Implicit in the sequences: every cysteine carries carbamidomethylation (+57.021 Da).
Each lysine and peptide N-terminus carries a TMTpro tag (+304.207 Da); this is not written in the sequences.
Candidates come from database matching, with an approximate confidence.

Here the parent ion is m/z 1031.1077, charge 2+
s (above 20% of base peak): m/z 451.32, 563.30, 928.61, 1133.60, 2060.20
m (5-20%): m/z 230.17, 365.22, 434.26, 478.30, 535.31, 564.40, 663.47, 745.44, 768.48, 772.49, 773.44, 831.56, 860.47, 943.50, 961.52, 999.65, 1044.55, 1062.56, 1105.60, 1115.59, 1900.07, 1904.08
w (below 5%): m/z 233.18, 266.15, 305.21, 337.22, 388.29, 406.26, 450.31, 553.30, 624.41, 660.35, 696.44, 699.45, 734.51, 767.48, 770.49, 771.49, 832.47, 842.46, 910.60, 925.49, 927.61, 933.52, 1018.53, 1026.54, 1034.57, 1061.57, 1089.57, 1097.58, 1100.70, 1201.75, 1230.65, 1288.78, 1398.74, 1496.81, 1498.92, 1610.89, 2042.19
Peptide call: EEPLSTTAPPAVIK
How sure: 0.99
Formula: C81[13C]14H159N17[15N]4O28 | Monoisotopic mass: 2060.2015 Da | Protein match: Protein bassoon (Bsn, O88778) | Taxon: Rattus norvegicus | Stretches of unproven order: none
Assignments: 266.15 is internal-APP, 305.21 is whole tag, 365.22 is internal-PPAV, 406.26 is a1, 434.26 is b1, 451.32 is y1, 478.30 is internal-PPAVI, 535.31 is a2, 563.30 is b2, 564.40 is y2, 660.35 is b3, 663.47 is y3, 734.51 is y4, 745.44 is a4, 773.44 is b4, 831.56 is y5, 832.47 is a5, 842.46 is b5-H2O, 860.47 is b5, 928.61 is y6, 933.52 is a6, 943.50 is b6-H2O, 961.52 is b6, 999.65 is y7, 1034.57 is a7, 1044.55 is b7-H2O, 1062.56 is b7, 1100.70 is y8, 1105.60 is a8, 1115.59 is b8-H2O, 1133.60 is b8, 1201.75 is y9, 1230.65 is b9, 1288.78 is y10, 1398.74 is b11, 1498.92 is y12, 1610.89 is b13

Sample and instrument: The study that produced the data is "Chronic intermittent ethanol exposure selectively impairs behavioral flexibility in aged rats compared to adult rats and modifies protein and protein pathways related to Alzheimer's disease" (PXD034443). In terms of species, the sample is from Rattus norvegicus. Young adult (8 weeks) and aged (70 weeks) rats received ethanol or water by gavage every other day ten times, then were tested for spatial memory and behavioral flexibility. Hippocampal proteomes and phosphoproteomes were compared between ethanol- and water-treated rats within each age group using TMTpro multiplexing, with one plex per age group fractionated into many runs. Sample details: material: hippocampus; time: aged (70 weeks old at start); tmt mix: ethanol gavage and water gavage rats; fraction: 20. Digestion was done with trypsin. Acquisition instrument: Q Exactive HF.